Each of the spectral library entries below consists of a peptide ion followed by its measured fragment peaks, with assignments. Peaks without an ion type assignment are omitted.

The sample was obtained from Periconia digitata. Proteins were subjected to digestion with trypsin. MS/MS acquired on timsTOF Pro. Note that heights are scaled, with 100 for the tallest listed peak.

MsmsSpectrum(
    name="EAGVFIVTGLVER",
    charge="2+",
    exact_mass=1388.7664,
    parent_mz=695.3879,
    msms=[(233.162, 3, "internal FI-CO"), (261.156, 3, "internal FI"), (339.165, 4, "b4-H2O"), (357.177, 5, "b4"), (403.227, 9, "y3"), (476.250, 8, "a5"), (486.229, 15, "b5-H2O"), (504.241, 18, "b5"), (516.313, 11, "y4"), (589.327, 11, "a6"), (599.315, 7, "b6-H2O"), (617.332, 3, "b6"), (656.375, 3, "y6-H2O"), (674.376, 76, "y6"), (716.393, 15, "b7"), (773.443, 88, "y7"), (817.449, 6, "b8"), (886.534, 100, "y8"), (987.544, 3, "b10"), (1033.599, 67, "y9"), (1189.689, 8, "y11")]
)
Conf.: 0.99

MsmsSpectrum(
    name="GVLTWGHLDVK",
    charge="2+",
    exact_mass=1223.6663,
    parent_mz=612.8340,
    msms=[(353.213, 2, "b4-H2O"), (361.212, 3, "y3"), (371.226, 2, "b4"), (381.163, 2, "internal WGH"), (423.199, 3, "internal GHLD"), (474.287, 11, "y4"), (525.786, 6, "y9-H2O^2+"), (539.294, 8, "b5-H2O"), (593.333, 3, "y5-H2O"), (650.372, 2, "y6-H2O"), (668.364, 47, "y6"), (854.447, 75, "y7"), (864.480, 4, "b8"), (937.489, 5, "y8-H2O"), (955.496, 100, "y8"), (979.495, 36, "b9"), (1050.571, 2, "y9-H2O"), (1051.576, 5, "y9-NH3"), (1068.576, 42, "y9"), (1078.572, 3, "b10"), (1224.662, 80, "prec")]
)
Conf.: 0.99

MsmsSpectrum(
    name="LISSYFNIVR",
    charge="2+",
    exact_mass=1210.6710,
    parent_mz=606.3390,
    msms=[(199.177, 3, "a2"), (501.307, 2, "y4"), (564.306, 2, "b5"), (648.379, 14, "y5"), (811.438, 17, "y6"), (898.471, 18, "y7"), (967.497, 3, "y8-H2O"), (985.504, 100, "y8"), (1098.585, 10, "y9")]
)
Conf.: 0.99

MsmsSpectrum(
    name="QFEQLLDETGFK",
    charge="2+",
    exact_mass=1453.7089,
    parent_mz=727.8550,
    msms=[(276.131, 5, "b2"), (351.199, 4, "y3"), (388.146, 8, "b3-NH3"), (405.174, 15, "b3"), (452.247, 12, "y4"), (516.202, 33, "b4-NH3"), (533.227, 10, "b4"), (563.275, 5, "y5-H2O"), (581.288, 21, "y5"), (629.289, 20, "b5-NH3"), (646.318, 6, "b5"), (678.312, 3, "y6-H2O"), (696.314, 77, "y6"), (742.372, 7, "b6-NH3"), (791.387, 5, "y7-H2O"), (809.396, 100, "y7"), (922.481, 65, "y8"), (1033.512, 10, "y9-NH3"), (1050.548, 35, "y9"), (1162.550, 7, "y10-NH3"), (1179.589, 36, "y10"), (1326.660, 10, "y11"), (1454.701, 75, "prec")]
)
Conf.: 0.99